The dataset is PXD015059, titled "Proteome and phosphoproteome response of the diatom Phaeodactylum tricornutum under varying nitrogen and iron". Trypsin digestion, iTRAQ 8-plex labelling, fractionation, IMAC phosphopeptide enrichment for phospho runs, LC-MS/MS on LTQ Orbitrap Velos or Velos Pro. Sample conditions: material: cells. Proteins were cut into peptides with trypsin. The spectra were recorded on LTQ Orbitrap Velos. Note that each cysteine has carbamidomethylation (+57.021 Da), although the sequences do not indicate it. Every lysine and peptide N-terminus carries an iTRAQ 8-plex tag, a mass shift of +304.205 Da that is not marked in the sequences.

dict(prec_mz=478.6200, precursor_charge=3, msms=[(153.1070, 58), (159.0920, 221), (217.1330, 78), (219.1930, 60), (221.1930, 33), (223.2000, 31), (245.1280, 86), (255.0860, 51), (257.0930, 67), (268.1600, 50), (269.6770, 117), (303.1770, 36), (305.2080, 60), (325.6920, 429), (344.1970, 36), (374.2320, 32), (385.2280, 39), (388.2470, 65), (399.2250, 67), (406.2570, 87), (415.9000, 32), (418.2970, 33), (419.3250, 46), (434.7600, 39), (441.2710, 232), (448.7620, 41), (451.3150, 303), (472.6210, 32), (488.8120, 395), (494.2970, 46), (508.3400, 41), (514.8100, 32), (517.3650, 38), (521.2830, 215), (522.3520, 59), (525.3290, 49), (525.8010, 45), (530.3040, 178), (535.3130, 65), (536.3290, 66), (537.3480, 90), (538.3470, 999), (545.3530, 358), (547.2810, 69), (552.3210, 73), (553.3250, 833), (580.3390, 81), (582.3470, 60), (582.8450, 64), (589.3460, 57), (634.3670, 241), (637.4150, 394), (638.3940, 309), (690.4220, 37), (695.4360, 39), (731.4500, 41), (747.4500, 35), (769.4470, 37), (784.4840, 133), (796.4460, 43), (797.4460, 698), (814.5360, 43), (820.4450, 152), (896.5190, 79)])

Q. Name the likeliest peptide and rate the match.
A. TFPFVSK
ID confidence: 90%

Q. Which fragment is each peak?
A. y1 (451.3150); y2 (538.3470); y2++ (269.6770); y3 (637.4150); y4 (784.4840); y5++ (441.2710); y6++ (514.8100); b1 (406.2570); b2 (553.3250); b4 (797.4460); b5 (896.5190); b2-H2O (535.3130); a2 (525.3290); a4 (769.4470); precursor-H2O+++ (472.6210); int. FP-CO (217.1330); int. FP (245.1280); int. PFV (344.1970)

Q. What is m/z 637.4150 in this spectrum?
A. m/z 637.4150, ion y3, the last 3 residues (VSK), charge 1+.